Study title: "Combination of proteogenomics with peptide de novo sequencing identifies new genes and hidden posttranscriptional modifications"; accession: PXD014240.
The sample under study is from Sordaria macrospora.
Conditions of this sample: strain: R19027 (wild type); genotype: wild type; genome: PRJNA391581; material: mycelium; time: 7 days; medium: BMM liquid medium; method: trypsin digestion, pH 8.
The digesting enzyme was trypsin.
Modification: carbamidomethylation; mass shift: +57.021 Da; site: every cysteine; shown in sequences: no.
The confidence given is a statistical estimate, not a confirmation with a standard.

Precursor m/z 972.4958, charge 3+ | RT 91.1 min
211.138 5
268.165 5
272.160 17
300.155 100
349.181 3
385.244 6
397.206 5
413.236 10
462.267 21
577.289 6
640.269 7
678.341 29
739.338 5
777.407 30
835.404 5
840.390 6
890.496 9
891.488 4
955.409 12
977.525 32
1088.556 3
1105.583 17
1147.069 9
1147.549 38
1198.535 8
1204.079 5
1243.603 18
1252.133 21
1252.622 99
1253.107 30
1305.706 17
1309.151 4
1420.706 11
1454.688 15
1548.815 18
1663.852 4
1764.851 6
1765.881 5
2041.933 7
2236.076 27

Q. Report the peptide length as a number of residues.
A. The peptide has 27 residues.

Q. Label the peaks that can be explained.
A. y3 +SSR (349.181), y4 +L (462.267), y5 +D (577.289), y6 +T (678.341), y7 +V (777.407), y8 +L (890.496), y9 +S (977.525), y10 +Q (1105.583), y12 +SL (1305.706), y13 +D (1420.706), y14 +K (1548.815), y15 +D (1663.852), y20 (2236.076), y21 2+ +G (1147.069), y23 2+ +PI (1252.133), b3 +GEI (300.155), b4 +I (413.236), b12 (1252.622), y10-NH3 (1088.556), y23-NH3 2+ (1243.603), b16-H2O 2+ (840.390), a3 (272.160), a4 (385.244), int. PIG (268.165)

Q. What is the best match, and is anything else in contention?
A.
1) GEIIPIGPCDVTDKDSLQSLVTDLSSR - 0.99

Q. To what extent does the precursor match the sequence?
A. Compared with the calculated m/z (972.4937), the error amounts to +2.1 ppm.